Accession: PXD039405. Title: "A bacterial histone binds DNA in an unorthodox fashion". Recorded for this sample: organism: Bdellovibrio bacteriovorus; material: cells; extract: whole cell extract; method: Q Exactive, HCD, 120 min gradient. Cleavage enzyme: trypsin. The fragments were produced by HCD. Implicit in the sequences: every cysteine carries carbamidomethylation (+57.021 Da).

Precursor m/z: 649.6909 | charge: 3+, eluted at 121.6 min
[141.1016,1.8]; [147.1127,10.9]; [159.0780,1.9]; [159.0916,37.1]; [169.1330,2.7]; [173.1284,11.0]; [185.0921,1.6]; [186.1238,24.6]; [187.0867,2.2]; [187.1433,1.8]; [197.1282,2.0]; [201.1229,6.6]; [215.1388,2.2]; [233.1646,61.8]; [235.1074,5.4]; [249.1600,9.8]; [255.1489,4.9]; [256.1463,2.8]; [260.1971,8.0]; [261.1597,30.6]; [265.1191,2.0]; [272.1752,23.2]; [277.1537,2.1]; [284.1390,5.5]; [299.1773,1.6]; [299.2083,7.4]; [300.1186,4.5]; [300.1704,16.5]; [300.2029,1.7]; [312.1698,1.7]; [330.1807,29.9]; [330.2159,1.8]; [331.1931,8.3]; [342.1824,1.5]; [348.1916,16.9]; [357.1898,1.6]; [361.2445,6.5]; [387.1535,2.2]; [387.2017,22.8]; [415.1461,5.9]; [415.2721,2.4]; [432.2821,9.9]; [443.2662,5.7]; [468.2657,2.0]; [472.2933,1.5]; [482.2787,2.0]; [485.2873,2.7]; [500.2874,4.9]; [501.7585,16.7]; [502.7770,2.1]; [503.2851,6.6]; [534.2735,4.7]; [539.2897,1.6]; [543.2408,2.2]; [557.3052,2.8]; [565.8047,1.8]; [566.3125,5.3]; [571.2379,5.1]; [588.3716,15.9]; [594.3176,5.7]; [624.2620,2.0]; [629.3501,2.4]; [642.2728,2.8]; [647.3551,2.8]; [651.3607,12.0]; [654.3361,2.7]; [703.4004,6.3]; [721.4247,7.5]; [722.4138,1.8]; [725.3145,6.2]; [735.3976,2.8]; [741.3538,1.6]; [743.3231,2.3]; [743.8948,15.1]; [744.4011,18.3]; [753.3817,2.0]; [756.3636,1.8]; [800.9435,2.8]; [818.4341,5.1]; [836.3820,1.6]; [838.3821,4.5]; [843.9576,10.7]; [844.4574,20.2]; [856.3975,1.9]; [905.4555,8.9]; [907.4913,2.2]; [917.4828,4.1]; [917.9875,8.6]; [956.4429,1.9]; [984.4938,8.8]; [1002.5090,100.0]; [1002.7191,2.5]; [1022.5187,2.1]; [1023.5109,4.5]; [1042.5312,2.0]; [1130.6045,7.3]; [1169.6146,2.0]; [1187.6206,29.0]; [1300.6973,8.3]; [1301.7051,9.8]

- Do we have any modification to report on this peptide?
  No, none.

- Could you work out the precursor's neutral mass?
  It is 1946.051 Da, since (m/z − 1.00728) × 3 gives that value.

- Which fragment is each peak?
  y1 +K at 147.11, y2 +L at 260.20, y3 +T at 361.24, y4 +A at 432.28, y6 +GV at 588.37, y7 +D at 703.40, y9 +SD at 905.46, y10 +P at 1002.51, y10^2+ at 501.76, y11 +K at 1130.60, y11^2+ at 565.80, y12 +G at 1187.62, y12^2+ at 594.32, y14^2+ +WL at 743.89, y16^2+ +SI at 843.96, y17^2+ +F at 917.48, b2 +IF at 261.16, b3 +S at 348.19, b5 +IW at 647.36, y10-H2O at 984.49, y12-H2O at 1169.61, b3-H2O at 330.18, b4-H2O at 443.27, b5-H2O at 629.35, a2 at 233.16, int. SI-CO at 173.13, int. PS at 185.09, int. GK at 186.12, int. TL-CO at 187.14, int. TL-H2O at 197.13, int. SI at 201.12, int. TL at 215.14, int. FS at 235.11, int. IW-CO at 272.18, int. LGK at 299.21, int. PSD at 300.12, int. IW at 300.17, int. WLG at 357.19, int. DDGV at 387.15, int. SIW at 387.20, int. PSDD at 415.15, int. WLGK at 485.29, int. SIWL at 500.29, int. FSIW at 534.27, int. PSDDGV at 571.24, immonium W at 159.09, y14^2+ isotope at 744.40, y16^2+ isotope at 844.46, y17^2+ isotope at 917.99

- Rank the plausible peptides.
  IFSIWLGKPSDDGVATLK
Probability: 99%